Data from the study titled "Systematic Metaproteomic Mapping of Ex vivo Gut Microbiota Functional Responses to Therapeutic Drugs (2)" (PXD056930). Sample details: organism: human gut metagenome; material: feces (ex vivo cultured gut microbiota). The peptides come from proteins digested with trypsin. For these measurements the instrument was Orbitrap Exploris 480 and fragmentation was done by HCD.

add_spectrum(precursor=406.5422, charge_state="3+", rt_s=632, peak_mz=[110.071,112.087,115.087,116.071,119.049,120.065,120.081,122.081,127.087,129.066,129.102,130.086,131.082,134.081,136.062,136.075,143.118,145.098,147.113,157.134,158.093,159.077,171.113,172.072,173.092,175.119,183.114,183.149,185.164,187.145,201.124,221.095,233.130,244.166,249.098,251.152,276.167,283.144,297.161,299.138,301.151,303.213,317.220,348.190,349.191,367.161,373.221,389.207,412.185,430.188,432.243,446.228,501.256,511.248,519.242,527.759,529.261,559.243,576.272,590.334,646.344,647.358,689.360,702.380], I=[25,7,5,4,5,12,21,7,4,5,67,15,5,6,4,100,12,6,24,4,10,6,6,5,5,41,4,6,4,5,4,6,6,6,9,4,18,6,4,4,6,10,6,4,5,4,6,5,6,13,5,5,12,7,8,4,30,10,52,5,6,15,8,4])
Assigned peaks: 576.272 (y5) | 175.119 (y1) | 529.261 (b5) | 276.167 (y2) | 430.188 (b4) | 158.093 (y1-NH3) | 559.243 (y5-NH3) | 689.360 (y6) | 511.248 (b5-H2O) | 112.087 (R-NH3 immonium) | 412.185 (b4-H2O) | 301.151 (b3) | 283.144 (b3-H2O)
Candidate peptides:
1. KGDEVIGNETR, probability 0.99
Calculated mass: 1216.6048 Da | Precursor mass error: -0.0 ppm | Backbone bonds with an ion: 6 of 10 | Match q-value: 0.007 | Order not shown by the fragments: K1-D3, G7-E9